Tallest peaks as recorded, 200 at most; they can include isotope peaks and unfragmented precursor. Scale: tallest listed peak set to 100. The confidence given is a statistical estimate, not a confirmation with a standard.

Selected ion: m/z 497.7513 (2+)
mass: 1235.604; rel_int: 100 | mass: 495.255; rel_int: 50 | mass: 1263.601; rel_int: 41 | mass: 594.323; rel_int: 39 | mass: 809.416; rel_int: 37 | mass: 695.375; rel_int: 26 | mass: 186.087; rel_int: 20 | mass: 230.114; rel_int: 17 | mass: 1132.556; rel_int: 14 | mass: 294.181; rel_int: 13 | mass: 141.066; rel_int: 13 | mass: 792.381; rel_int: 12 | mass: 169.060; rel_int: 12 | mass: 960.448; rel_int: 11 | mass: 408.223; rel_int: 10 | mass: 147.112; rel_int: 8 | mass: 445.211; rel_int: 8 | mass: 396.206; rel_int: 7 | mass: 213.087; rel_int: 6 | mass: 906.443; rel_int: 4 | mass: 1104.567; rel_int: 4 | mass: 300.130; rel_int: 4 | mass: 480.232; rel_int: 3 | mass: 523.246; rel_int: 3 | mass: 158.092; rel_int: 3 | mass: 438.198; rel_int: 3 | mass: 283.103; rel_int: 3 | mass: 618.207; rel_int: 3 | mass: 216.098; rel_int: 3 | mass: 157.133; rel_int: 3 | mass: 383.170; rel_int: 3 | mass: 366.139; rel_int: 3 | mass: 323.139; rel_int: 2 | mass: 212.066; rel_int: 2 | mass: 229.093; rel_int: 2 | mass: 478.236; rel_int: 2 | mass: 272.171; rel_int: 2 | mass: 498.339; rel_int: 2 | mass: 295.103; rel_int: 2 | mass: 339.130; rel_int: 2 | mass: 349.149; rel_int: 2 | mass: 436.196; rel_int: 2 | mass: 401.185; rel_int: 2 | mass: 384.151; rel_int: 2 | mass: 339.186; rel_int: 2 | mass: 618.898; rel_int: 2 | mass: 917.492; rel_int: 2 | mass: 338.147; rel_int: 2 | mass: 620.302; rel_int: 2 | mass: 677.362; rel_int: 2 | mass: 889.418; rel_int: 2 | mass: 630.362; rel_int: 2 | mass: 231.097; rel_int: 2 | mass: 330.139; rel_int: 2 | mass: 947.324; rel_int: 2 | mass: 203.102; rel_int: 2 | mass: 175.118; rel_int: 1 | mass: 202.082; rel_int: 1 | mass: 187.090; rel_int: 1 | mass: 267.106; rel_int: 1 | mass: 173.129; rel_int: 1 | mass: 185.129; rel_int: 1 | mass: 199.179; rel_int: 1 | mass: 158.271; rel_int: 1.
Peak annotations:
147.112 y1+
294.181 y2+
408.223 y3+
495.255 y4+
594.323 y5+
695.375 y6+
809.416 y7+
186.087 b2+
300.130 b3+
478.236 y4-NH3+
677.362 y6-H2O+
339.186 y6-H2O++
792.381 y7-NH3+
396.206 y7-H2O++
169.060 b2-NH3+
283.103 b3-NH3+
383.170 b4-H2O+
384.151 b4-NH3+
158.092 a2+
202.082 internal-SN
216.098 internal-NT
229.093 internal-NN
330.139 internal-NNT
349.149 internal-SNF
187.090 b2+ M+1
Candidate: ANNTVSNFK [0.99]
Monoisotopic mass: 993.4880 Da; Precursor mass error: +0.1 ppm; Explained intensity: 49%; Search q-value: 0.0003; From protein: Heat shock protein 105 kDa (HSPH1, Q92598); Position in protein: 60-68; Species: Homo sapiens; Observed mass: 993.488 Da; Residues the ladder does not order: A1-N2

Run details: organism=Homo sapiens. The sample: strain: HCT116; material: cells; treatment: doxorubicin and biotin; dose: doxorubicin 1 µM; biotin 50 µM; time: 24 h; medium: McCoy's 5A with dialyzed FBS; extract: streptavidin enrichment of biotinylated proteins. Proteolytic enzyme: trypsin. MS instrument: Q Exactive. Note that fragments of known charge are reported as if singly charged.